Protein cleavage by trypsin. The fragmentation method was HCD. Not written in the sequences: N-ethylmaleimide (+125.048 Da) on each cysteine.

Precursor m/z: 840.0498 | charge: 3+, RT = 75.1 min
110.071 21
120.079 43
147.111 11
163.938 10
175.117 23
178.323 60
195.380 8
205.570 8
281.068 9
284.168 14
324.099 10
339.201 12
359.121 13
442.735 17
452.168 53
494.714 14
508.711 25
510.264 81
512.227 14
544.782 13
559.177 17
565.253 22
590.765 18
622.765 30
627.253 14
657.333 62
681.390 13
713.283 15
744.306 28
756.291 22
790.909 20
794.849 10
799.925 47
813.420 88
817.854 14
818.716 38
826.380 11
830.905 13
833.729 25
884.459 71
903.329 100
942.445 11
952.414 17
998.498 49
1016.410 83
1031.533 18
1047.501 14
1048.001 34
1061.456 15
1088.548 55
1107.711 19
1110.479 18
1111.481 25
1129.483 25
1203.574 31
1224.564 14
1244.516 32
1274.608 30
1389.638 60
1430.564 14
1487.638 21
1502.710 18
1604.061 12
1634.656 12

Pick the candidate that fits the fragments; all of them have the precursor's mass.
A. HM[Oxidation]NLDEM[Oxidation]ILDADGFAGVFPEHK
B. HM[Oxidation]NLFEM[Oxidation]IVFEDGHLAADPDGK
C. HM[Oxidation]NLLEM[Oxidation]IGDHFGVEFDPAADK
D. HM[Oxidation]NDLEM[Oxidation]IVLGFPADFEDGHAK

Candidate A.

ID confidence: 0.99
Peaks accounted for:
mz,ion
110.071,imm H
120.079,imm F
147.111,y1
284.168,y2
359.121,DADG internal
442.735,y8^2
452.168,b7^2
508.711,b8^2
510.264,y4
512.227,b4
544.782,y10^2
565.253,b9^2
622.765,b10^2
627.253,b5
657.333,y5
744.306,b13^2
756.291,b6
813.420,y7
818.716,prec-64^3
884.459,y8
903.329,b7
952.414,b8-64
1016.410,b8
1031.533,y9
1088.548,y10
1111.481,b9-18
1129.483,b9
1203.574,y11
1244.516,b10
1274.608,y12
1389.638,y13
1430.564,b12
1502.710,y14
1634.656,b14